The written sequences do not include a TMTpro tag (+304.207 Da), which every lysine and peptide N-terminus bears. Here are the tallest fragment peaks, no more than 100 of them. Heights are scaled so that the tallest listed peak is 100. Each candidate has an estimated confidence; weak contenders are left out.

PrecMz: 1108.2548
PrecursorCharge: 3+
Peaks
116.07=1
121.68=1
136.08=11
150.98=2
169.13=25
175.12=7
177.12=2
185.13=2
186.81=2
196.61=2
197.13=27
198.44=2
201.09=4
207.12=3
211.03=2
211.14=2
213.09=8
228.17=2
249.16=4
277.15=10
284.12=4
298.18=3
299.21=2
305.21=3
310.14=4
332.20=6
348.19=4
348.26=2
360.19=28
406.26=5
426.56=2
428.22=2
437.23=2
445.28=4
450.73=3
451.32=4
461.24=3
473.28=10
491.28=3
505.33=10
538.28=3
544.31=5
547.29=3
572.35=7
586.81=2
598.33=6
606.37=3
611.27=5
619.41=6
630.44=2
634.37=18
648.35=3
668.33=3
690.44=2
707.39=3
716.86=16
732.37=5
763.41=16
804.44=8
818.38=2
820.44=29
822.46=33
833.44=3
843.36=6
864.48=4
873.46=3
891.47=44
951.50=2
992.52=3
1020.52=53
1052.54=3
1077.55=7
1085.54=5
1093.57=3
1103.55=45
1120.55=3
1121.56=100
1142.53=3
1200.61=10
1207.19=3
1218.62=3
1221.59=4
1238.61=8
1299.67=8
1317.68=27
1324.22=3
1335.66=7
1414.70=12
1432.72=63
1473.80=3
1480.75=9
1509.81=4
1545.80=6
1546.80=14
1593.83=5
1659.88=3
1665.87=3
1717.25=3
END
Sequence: TVEEGAETPVYLALLPPDATEP[Oxidation]HGQLVR 50%; or TVEEGAETPVYLALLPPDATEPH[Oxidation]GQLVR 25%
Positional isomers that this scan does not fully resolve.
Fragment matches, assuming the first:
Y immonium 136.08
internal-PV-CO 169.13
y1+ 175.12
internal-LA 185.13
internal-PV 197.13
internal-AE 201.09
internal-LP 211.14
internal-PD 213.09
internal-YL-CO 249.16
internal-YL 277.15
internal-PDA 284.12
internal-TPV 298.18
cleaved tag 305.21
internal-PPD 310.14
internal-YLA 348.19
internal-PVY 360.19
b1+ 406.26
internal-TPVY 461.24
internal-PVYL 473.28
b2+ 505.33
internal-PVYLA 544.31
y5+ 572.35
a3+ 606.37
internal-PPDATE 611.27
b3+ 634.37
y12++ 668.33
y13++ 716.86
b4+ 763.41
b5+ 820.44
y7+ 822.46
b6-H2O+ 873.46
b6+ 891.47
y8+ 951.50
a7+ 992.52
b7+ 1020.52
y9+ 1052.54
a8+ 1093.57
b8-H2O+ 1103.55
b8+ 1121.56
b9-H2O+ 1200.61
b9+ 1218.62
y11-NH3+ 1221.59
y11+ 1238.61
b10-H2O+ 1299.67
b10+ 1317.68
y12+ 1335.66
y13-H2O+ 1414.70
y13+ 1432.72
b11+ 1480.75
y14+ 1545.80
b12+ 1593.83

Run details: Derived from Mus musculus. Sample details: strain: C57BL/6J; genotype: wild type; mixed in run: ages 6, 15, 24 and 30 months. Proteins were cut into peptides with trypsin. What were the spectra measured on? Orbitrap Fusion Lumos.